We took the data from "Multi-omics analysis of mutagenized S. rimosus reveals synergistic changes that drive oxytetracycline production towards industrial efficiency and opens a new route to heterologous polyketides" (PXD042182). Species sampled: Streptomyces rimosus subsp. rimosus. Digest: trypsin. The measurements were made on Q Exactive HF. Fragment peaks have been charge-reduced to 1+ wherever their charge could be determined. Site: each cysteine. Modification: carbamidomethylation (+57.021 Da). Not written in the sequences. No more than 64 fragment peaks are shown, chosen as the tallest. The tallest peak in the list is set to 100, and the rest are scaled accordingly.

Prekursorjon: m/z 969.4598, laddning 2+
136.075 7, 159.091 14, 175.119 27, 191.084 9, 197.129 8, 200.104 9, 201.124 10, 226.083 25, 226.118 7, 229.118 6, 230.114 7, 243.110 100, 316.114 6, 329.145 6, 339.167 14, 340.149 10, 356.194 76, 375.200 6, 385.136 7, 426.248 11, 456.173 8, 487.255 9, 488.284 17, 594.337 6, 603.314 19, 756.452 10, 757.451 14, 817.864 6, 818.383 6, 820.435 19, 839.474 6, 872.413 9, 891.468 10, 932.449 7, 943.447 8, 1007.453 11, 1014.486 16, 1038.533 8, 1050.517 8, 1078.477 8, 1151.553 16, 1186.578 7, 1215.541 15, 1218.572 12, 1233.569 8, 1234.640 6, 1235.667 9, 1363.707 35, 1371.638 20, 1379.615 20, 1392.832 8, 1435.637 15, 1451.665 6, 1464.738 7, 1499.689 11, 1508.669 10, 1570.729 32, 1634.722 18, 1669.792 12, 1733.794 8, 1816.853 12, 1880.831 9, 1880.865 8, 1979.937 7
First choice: [+42.0106]-SADSATPDLFAPEPAPPGR
Assignment confidence: 90%
Calculated monoisotopic mass: 1936.9167 Da; Mass error: -6.0 ppm; Matched intensity: 18%; Cleavages seen: 10 of 18; Protein: 4-hydroxybenzoate octaprenyltransferase (ubiA, A0ABY3Z3U9); Precursor neutral mass: 1936.905 Da; Order taken from the database: S1-D3, S4-A5, P7-L9, P14-A15, P16-G18
Identified fragments: 175.12 [y1], 316.11 [b3], 385.14 [b4-H2O], 426.25 [y4], 456.17 [b5-H2O], 594.34 [y6], 820.44 [y8], 891.47 [y9], 1038.53 [y10], 1215.54 [b12], 1363.71 [y13], 1464.74 [y14]